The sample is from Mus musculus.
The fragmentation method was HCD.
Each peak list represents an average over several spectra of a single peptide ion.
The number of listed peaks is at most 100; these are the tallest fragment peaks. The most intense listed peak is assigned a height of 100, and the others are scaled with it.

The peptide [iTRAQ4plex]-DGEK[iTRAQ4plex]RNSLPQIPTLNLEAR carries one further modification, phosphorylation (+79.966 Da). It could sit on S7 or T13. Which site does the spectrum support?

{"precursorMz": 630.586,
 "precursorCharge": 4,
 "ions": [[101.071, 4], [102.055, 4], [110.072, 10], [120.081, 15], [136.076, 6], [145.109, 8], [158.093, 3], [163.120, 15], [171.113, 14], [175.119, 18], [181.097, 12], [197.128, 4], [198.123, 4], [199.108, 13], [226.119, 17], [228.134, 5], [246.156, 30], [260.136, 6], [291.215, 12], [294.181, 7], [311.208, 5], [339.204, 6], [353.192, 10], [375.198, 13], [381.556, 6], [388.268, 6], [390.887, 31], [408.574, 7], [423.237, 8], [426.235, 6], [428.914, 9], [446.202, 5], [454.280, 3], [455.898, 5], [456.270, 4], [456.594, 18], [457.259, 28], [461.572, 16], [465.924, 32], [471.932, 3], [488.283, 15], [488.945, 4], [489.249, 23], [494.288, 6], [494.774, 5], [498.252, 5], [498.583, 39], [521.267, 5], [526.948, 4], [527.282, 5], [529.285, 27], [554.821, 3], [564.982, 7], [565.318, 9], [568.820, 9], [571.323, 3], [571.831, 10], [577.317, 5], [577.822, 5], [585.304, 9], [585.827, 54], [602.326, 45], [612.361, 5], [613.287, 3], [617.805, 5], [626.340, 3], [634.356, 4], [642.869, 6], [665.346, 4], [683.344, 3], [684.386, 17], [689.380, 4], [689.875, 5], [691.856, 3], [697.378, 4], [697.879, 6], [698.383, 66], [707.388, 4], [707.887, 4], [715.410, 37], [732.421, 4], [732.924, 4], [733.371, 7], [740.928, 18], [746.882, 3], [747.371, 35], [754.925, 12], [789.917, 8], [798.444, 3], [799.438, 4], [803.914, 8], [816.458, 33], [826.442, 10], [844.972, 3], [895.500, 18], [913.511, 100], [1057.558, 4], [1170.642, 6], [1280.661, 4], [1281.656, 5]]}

It sits on S7: [iTRAQ4plex]-DGEK[iTRAQ4plex]RNS[Phospho]LPQIPTLNLEAR. Judged by b10 3+ at 498.583, b10 2+ at 747.371 and y8 at 913.511, the fit is to S7 and not to T13.

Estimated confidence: 99%
Fragment matches:
101.071 → imm. Q
102.055 → imm. E
145.109 → cleaved tag
158.093 → y1-NH3
171.113 → int. PT-CO
175.119 → y1
181.097 → int. PT-H2O
198.123 → int. PQ-CO
199.108 → int. PT
226.119 → int. PQ
228.134 → int. LN
246.156 → y2
260.136 → b1
339.204 → int. LPQ
375.198 → y3
426.235 → int. PTLN
446.202 → b3
455.898 → b9 3+
457.259 → y8 2+
488.283 → y4
494.774 → b6 2+
498.583 → b10 3+
529.285 → b7-H3PO4 2+
568.820 → y10-H2O 2+
585.304 → y5-NH3
585.827 → b8-H3PO4 2+
602.326 → y5
634.356 → b9-H3PO4 2+
683.344 → b9 2+
698.383 → y6-NH3
715.410 → y6
747.371 → b10 2+
754.925 → b11-H3PO4 2+
798.444 → y7-H2O
799.438 → y7-NH3
803.914 → b11 2+
816.458 → y7
895.500 → y8-H2O
913.511 → y8
1057.558 → b7-H3PO4
1170.642 → b8-H3PO4